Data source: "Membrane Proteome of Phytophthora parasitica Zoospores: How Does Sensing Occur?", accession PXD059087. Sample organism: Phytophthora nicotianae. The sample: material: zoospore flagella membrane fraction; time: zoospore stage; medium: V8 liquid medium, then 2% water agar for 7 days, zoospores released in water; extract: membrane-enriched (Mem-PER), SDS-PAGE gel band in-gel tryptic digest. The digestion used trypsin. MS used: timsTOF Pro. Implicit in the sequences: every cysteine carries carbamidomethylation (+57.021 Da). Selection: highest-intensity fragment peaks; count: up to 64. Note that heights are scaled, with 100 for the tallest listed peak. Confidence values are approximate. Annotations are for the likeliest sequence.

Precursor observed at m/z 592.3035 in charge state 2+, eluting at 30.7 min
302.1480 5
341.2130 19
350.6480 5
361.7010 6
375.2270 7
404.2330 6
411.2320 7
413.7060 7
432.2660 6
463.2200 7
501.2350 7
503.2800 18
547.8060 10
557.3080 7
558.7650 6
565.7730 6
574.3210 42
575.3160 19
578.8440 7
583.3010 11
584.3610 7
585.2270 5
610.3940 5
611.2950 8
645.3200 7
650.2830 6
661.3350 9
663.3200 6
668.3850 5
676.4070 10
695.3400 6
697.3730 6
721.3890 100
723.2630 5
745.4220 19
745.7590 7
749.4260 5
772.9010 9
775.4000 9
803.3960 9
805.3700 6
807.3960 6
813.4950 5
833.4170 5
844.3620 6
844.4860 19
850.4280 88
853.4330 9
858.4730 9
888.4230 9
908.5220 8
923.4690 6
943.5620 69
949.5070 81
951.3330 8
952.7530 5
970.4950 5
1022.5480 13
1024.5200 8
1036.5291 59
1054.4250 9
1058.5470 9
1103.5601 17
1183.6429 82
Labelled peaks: y3 = 375.2270; y4 = 503.2800; y5 = 574.3210; y6 = 721.3890; y7 = 850.4280; y8 = 949.5070; y9 = 1036.5291; b4 = 463.2200; y7-NH3 = 833.4170; b6-H2O = 663.3200; precursor-H2O++ = 583.3010
Call: FSVEFAQLDK
Reliability: 99%
Modifications: none | Formula: C55H82N12O17 | Calculated monoisotopic mass: 1182.5921 Da | Intensity explained: 43% | Backbone bonds with an ion: 7 of 9 | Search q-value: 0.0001
Further peaks fit a co-eluting peptide: LQVVAVPPFSK (2+, m/z 592.86): y5 = 575.3160; b6 = 610.3940; y7 = 745.4220; y9 = 943.5620